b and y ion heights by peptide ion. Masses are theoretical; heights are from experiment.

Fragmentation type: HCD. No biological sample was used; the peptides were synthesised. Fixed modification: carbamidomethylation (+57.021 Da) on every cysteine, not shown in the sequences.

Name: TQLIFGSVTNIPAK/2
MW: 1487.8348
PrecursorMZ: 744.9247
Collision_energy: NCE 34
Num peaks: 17
147.113 17 y1
218.150 13 y2
230.114 100 b2
315.203 44 y3
343.198 60 b3
428.287 10 y4
456.282 6 b4
542.330 5 y5
643.377 8 y6
742.446 3 y7
829.478 4 y8
846.472 2 b8
886.499 19 y9
947.520 4 b9
1033.568 32 y10
1146.652 14 y11
1259.736 10 y12

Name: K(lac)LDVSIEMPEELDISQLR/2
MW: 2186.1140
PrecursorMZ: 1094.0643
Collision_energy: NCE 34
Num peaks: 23
175.119 13 y1
288.203 5 y2
314.207 26 b2
416.262 3 y3
429.234 77 b3
503.294 11 y4
528.303 9 b4
615.335 5 b5
616.378 40 y5
728.419 1 b6
730.359 5 y12^2+
731.405 8 y6
844.489 12 y7
857.461 2 b7
973.531 10 y8
1102.574 3 y9
1199.627 100 y10
1330.667 38 y11
1459.710 35 y12
1572.794 14 y13
1659.826 30 y14
1758.894 5 y15
1873.921 6 y16

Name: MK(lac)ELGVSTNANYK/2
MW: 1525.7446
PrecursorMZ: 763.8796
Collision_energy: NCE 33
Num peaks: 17
147.113 20 y1
310.176 13 y2
332.164 100 b2
424.219 21 y3
461.206 87 b3
495.256 16 y4
574.291 4 b4
609.295 11 b11^2+
609.299 11 y5
698.359 5 y12^2+
710.347 15 y6
797.379 66 y7
896.447 19 y8
953.469 77 y9
1066.553 50 y10
1195.595 57 y11
1380.646 8 b12

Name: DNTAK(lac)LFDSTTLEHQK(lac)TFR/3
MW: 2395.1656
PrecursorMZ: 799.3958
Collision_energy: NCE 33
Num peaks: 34
175.119 26 y1
230.077 57 b2
312.179 1 y4^2+
322.187 9 y2
331.125 35 b3
402.162 14 b4
423.235 24 y3
444.738 15 y6^2+
509.259 5 y7^2+
565.801 7 y8^2+
602.278 13 b5
616.325 17 y9^2+
623.351 28 y4
666.849 13 y10^2+
710.365 45 y11^2+
715.362 2 b6
751.410 48 y5
767.878 50 y12^2+
841.413 100 y13^2+
888.469 80 y6
897.955 86 y14^2+
998.013 37 y15^2+
1017.511 82 y7
1033.531 17 y16^2+
1084.055 2 y17^2+
1111.534 5 b18^2+
1130.595 47 y8
1231.643 39 y9
1332.691 21 y10
1419.723 28 y11
1508.712 2 b13
1534.750 28 y12
1681.818 19 y13
1794.902 4 y14

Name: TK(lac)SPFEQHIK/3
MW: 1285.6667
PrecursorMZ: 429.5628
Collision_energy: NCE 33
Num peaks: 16
147.113 45 y1
260.197 32 y2
302.171 45 b2
389.203 100 b3
397.256 39 y3
401.216 9 y6^2+
449.743 60 y7^2+
486.256 13 b4
493.259 17 y8^2+
514.246 4 b8^2+
525.314 17 y4
633.324 9 b5
654.357 52 y5
801.425 53 y6
898.478 21 y7
985.510 4 y8

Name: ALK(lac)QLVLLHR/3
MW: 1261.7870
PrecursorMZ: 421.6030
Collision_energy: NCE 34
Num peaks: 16
156.593 4 y2^2+
175.119 100 y1
185.128 6 b2
213.135 3 y3^2+
257.155 4 b4^2+
269.677 6 y4^2+
312.178 40 y2
319.211 3 y5^2+
385.245 35 b3
425.262 62 y3
513.303 17 b4
538.346 98 y4
626.387 15 b5
637.414 31 y5
750.498 36 y6
878.557 14 y7

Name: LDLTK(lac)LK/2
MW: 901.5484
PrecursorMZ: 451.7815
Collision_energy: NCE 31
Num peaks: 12
147.113 30 y1
229.118 62 b2
260.197 15 y2
322.187 7 b5^2+
337.726 4 y5^2+
395.239 1 y6^2+
443.250 6 b4
460.313 26 y3
561.361 49 y4
643.366 10 b5
674.445 94 y5
789.472 100 y6

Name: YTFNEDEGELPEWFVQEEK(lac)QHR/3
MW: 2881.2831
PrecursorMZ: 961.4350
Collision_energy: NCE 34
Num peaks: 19
175.119 63 y1
265.118 35 b2
312.178 32 y2
440.236 25 y3
563.286 9 y8^2+
640.353 40 y4
655.272 8 b5
729.860 23 y10^2+
769.395 46 y5
842.908 100 y12^2+
898.438 63 y6
899.450 45 y13^2+
992.482 15 y15^2+
1026.496 98 y7
1125.565 92 y8
1272.633 90 y9
1458.712 34 y10
1587.755 16 y11
1684.808 96 y12

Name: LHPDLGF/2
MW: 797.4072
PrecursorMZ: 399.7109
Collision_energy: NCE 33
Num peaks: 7
166.086 100 y1
223.108 23 y2
232.119 2 b4^2+
251.150 88 b2
463.230 22 b4
576.314 4 b5
633.336 6 b6

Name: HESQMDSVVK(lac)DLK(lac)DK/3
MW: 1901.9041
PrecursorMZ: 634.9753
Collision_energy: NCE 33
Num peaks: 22
147.113 30 y1
262.140 24 y2
267.109 25 b2
307.124 7 b5^2+
354.141 7 b3
364.637 5 b6^2+
408.153 10 b7^2+
445.745 12 y6^2+
462.256 42 y3
482.199 43 b4
495.279 16 y7^2+
575.340 35 y4
613.240 18 b5
690.367 69 y5
728.267 33 b6
815.299 54 b7
890.483 100 y6
914.367 38 b8
989.551 77 y7
1013.436 26 b9
1088.620 6 y8
1175.652 4 y9

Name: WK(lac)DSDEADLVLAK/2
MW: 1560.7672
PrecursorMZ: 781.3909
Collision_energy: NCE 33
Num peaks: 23
147.113 23 y1
218.150 43 y2
331.234 62 y3
387.203 36 b2
430.302 33 y4
452.688 2 b7^2+
502.230 8 b3
510.201 2 b8^2+
543.386 22 y5
588.293 4 y11^2+
658.413 13 y6
688.351 2 y12^2+
704.289 4 b5
729.451 17 y7
833.331 7 b6
858.493 16 y8
904.368 2 b7
973.520 16 y9
1019.395 19 b8
1060.552 32 y10
1132.479 5 b9
1175.579 100 y11
1375.695 29 y12

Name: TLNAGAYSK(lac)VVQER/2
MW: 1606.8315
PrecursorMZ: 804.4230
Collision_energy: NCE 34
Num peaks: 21
175.119 21 y1
215.139 31 b2
304.162 10 y2
329.182 24 b3
400.219 6 b4
432.220 22 y3
457.241 3 b5
459.256 1 y7^2+
528.278 4 b6
531.289 29 y4
540.788 1 y8^2+
630.357 25 y5
640.336 1 y11^2+
830.473 22 y6
917.505 67 y7
1077.557 2 b10
1080.568 88 y8
1151.605 35 y9
1208.627 100 y10
1279.664 42 y11
1393.707 38 y12

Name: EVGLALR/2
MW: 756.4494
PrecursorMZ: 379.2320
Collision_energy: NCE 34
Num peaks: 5
175.119 100 y1
229.118 1 b2
286.140 13 b3
288.203 13 y2
399.224 1 b4

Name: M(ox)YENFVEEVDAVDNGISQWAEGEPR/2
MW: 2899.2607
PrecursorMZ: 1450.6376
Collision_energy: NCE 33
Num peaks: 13
175.119 37 y1
272.172 100 y2
311.106 31 b2
458.236 52 y4
658.315 25 y6
701.260 57 b5
844.395 26 y7
1059.485 62 y9
1229.591 38 y11
1343.634 42 y12
1458.661 60 y13
1628.766 52 y15
1743.793 26 y16